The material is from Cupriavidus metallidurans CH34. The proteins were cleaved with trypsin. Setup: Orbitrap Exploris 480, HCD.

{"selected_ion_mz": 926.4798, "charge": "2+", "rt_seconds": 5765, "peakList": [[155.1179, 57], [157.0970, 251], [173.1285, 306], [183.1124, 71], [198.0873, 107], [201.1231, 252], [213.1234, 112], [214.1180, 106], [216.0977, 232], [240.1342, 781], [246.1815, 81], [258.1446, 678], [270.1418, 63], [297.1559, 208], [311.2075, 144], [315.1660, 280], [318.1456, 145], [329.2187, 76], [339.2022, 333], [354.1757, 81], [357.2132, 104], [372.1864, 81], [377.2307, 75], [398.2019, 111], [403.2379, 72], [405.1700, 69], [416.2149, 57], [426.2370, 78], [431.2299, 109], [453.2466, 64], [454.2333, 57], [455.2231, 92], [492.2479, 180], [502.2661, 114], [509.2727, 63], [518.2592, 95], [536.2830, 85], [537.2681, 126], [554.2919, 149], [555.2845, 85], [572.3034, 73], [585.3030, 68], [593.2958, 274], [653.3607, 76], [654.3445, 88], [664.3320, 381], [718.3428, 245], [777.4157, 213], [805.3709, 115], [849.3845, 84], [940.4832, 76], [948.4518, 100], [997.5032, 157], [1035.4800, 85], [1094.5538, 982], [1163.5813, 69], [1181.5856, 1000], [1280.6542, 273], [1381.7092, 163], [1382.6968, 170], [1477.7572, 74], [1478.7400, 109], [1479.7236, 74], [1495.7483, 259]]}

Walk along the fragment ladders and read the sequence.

The precursor's neutral mass is 1850.945 Da, given m/z 926.4798 and charge 2+.

y ions in order from the C-terminus, measured from water plus a proton (19.018):
y2 246.1815: +227.1637 = a gap that could be K + V
y4 492.2479: +246.0664 = a gap that could be D + M
y5 593.2958: +101.0479 = T
y6 664.3320: +71.0362 = A
y7 777.4157: +113.0837 = L/I
y8 940.4832: +163.0675 = Y
y9 997.5032: +57.0200 = G
y10 1094.5538: +97.0506 = P
y11 1181.5856: +87.0318 = S
y12 1280.6542: +99.0686 = V
y13 1381.7092: +101.0550 = T
y14 1495.7483: +114.0391 = N
Mass difference, last y ion to MH+: 356.20 = an unresolved gap

b series, read from the N-terminus, beginning at a proton (1.007):
b 157.0970: +156.0897 = a gap that could be R, or G + V
b 258.1446: +101.0476 = T
b 357.2132: +99.0686 = V
b 572.3034: +215.0902 = a gap that could be N + T, or Q + S

Partial sequence: [gap 156.0897]TVNTVSPGYLAT[gap 246.0664][gap 227.1637]. Leu and Ile weigh the same, so both are written L.

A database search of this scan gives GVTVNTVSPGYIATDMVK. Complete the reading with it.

- GV: calculated 156.090, observed 156.0897
- DM: calculated 246.067, observed 246.0664
- VK: calculated 227.163, observed 227.1637
The whole peptide comes to 1850.945 Da, against 1850.945 measured.

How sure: very high
Fragment matches:
m/z 157.10: b2
m/z 173.13: internal VT-28
m/z 183.11: internal VT-18
m/z 198.09: internal NT-18
m/z 201.12: internal VT
m/z 214.12: internal VN
m/z 216.10: internal NT
m/z 240.13: b3-18
m/z 246.18: y2
m/z 258.14: b3
m/z 297.16: internal TVN-18
m/z 315.17: internal TVN
m/z 318.15: internal PGY
m/z 329.22: a4
m/z 339.20: b4-18
m/z 357.21: b4
m/z 416.21: internal TVNT
m/z 431.23: internal PGYI
m/z 453.25: b5-18
m/z 454.23: b5-17
m/z 492.25: y4
m/z 502.27: internal PGYIA
m/z 554.29: b6-18
m/z 572.30: b6
m/z 593.30: y5
m/z 653.36: b7-18
m/z 654.34: b7-17
m/z 664.33: y6
m/z 777.42: y7
m/z 940.48: y8
m/z 997.50: y9
m/z 1094.55: y10
m/z 1163.58: y11-18
m/z 1181.59: y11
m/z 1280.65: y12
m/z 1381.71: y13
m/z 1495.75: y14